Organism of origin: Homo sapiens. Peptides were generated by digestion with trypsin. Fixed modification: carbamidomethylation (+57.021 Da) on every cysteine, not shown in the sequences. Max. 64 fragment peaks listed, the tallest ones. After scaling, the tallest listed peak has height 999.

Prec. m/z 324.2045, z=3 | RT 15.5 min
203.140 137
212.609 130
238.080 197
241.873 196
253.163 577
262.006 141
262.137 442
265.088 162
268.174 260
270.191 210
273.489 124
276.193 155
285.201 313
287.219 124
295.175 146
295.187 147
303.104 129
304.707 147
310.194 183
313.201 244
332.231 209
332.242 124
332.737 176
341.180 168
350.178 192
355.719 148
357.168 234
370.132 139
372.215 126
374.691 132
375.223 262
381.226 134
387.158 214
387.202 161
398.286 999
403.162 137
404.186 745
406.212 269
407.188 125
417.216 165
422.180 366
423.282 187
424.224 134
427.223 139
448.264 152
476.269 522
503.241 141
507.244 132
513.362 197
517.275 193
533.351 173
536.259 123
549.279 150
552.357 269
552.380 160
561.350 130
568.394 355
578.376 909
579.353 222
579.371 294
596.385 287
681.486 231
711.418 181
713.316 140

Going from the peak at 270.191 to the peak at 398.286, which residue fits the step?
The spacing of 128.095 matches lysine (K), whose residue mass is 128.095.

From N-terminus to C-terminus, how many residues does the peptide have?
It has 8 residues.

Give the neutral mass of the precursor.
A neutral mass of 969.592 Da follows from (m/z − 1.00728) × 3.

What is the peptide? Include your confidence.
IRKPTLDK (strong)

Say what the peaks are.
253.163: b2-NH3
262.137: y2
270.191: b2
375.223: y3
398.286: b3
476.269: y4
568.394: a5
578.376: b5-H2O
579.353: b5-NH3
596.385: b5

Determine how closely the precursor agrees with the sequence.
Error in ppm: -5.6 (calculated m/z 324.2063).